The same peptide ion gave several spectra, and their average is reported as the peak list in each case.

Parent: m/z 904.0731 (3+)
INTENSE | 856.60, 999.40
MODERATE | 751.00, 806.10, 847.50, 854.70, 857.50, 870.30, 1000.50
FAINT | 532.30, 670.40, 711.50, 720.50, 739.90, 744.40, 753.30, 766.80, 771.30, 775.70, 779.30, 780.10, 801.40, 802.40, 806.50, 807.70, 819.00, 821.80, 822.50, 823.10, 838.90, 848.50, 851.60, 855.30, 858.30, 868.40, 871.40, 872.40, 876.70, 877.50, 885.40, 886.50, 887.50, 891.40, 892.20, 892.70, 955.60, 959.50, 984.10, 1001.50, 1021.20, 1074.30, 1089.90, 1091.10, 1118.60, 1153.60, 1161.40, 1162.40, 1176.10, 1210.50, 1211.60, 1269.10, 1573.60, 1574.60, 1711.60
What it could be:
1. RQQQETVEPGGPGGGASDTGGPDGGGGER (0.99)
Modified residues: none; Protein: E3 ubiquitin-protein ligase RING1 (Ring1, Q6MGB6); Taxon: Rattus norvegicus
Peaks accounted for:
- y6, 532.30
- y8, 744.40
- y9, 801.40
- y10, 858.30
- y11, 959.50
- y12, 1074.30
- y13, 1161.40
- y18^2, 751.00
- y19^2, 779.30
- y21, 1711.60
- y21^2, 856.60
- b5, 670.40
- b6, 771.30
- b7, 870.30
- b8, 999.40
- b10, 1153.60
- b11, 1210.50
- b14^2, 711.50
- b15^2, 739.90
- b17^2, 819.00
- b20^2, 955.60
- b21^2, 984.10
- b23^2, 1089.90
- b24^2, 1118.60
- y21-H2O^2, 847.50
- b6-H2O, 753.30
- y9+i, 802.40
- b7+i, 871.40
- b8+i, 1000.50
- y13+i, 1162.40
- b11+i, 1211.60

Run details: The specimen is from Rattus norvegicus. Fragmentation technique: CID. Fragment m/z values are accurate only to about 0.5.